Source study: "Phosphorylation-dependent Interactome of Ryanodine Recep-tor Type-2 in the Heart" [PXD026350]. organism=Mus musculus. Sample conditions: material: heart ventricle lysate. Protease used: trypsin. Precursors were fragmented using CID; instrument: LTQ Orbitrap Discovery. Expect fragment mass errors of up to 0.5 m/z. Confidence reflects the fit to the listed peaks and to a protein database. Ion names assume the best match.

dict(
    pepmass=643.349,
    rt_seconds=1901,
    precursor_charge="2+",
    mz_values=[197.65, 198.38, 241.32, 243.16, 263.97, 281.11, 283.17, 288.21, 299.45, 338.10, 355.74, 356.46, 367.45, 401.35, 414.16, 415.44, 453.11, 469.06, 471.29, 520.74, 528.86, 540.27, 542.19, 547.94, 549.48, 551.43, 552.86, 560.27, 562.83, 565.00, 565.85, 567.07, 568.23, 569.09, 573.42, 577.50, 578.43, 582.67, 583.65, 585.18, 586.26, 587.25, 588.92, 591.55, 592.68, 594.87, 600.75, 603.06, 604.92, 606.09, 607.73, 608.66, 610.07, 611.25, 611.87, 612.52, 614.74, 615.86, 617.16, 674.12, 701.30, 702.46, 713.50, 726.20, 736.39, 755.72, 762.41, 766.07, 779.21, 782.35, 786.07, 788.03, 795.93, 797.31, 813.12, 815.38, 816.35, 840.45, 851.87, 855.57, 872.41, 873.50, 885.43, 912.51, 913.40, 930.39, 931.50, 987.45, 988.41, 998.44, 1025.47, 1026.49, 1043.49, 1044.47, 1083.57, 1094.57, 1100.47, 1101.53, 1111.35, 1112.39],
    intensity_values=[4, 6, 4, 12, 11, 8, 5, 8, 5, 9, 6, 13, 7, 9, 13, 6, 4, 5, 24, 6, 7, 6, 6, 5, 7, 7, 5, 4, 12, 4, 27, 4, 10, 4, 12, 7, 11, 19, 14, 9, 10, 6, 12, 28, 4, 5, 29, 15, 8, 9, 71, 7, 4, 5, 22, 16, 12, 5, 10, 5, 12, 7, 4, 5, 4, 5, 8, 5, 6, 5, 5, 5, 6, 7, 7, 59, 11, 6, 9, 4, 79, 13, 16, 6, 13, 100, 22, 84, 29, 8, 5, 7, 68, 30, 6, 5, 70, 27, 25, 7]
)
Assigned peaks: 288.21: y2 +IR, 401.35: y3 +L, 573.42: y4 +D[+57.0215], 701.30: y5 +Q, 815.38: y6 +N, 872.41: y7 +G, 987.45: y8 +D, 1100.47: y9 +L, 614.74: y10++ +K, 414.16: b4, 471.29: b5 +G, 585.18: b6 +N, 885.43: b8 +QD[+57.0215], 998.44: b9 +L, 797.31: y6-H2O, 281.11: b3-H2O, 453.11: b5-H2O, 568.23: b6-NH3, 1094.57: b10-NH3, 569.09: b6-NH3 isotope, 702.46: y5 isotope, 816.35: y6 isotope, 873.50: y7 isotope, 988.41: y8 isotope, 1101.53: y9 isotope
Match: GKLDGNQD[+57.0215]LIR
Assignment confidence: 0.55
Other contenders: [+57.0215]-GKLDGNQDLIR, 0.35
The site of the modification is ambiguous.
Source protein: Isocitrate dehydrogenase [NADP], mitochondrial (Idh2, P54071)
Location: 383-393
Organism: Mus musculus
Precursor neutral mass: 1284.683 Da